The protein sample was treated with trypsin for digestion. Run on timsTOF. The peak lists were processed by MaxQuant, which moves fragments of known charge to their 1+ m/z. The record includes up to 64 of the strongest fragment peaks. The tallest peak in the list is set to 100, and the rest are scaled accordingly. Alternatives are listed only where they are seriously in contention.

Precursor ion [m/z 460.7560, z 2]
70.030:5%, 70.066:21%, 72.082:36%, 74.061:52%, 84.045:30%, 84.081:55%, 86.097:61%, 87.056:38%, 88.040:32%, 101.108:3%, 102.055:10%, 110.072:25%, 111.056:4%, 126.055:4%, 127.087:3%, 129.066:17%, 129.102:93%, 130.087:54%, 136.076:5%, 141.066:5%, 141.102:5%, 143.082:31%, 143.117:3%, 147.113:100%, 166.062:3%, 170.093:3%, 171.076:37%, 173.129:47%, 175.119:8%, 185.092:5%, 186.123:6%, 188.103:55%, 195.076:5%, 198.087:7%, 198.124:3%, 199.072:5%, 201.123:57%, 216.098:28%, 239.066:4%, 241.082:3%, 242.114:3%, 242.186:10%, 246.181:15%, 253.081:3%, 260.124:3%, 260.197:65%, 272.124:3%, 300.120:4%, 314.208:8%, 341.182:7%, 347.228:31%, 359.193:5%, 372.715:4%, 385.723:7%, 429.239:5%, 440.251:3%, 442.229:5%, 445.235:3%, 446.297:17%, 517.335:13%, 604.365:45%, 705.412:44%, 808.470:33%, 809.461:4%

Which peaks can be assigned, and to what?
ion	m/z
y(1)	147.11
y(2)	260.20
y(4)	517.34
y(5)	604.37
y(6)	705.41
b(2)	216.10
y(1)-H2O	129.10
y(1)-NH3	130.09
y(2)-H2O	242.19
b(2)-H2O	198.09
b(2)-NH3	199.07
b(3)-NH3	300.12
a(1)	74.06
a(2)	188.10
imm E-H2O	84.05
imm K-NH3	84.08
imm L/I	86.10
imm N	87.06
imm K	101.11
imm E	102.06

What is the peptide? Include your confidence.
TNTSKELK
P(correct): 0.98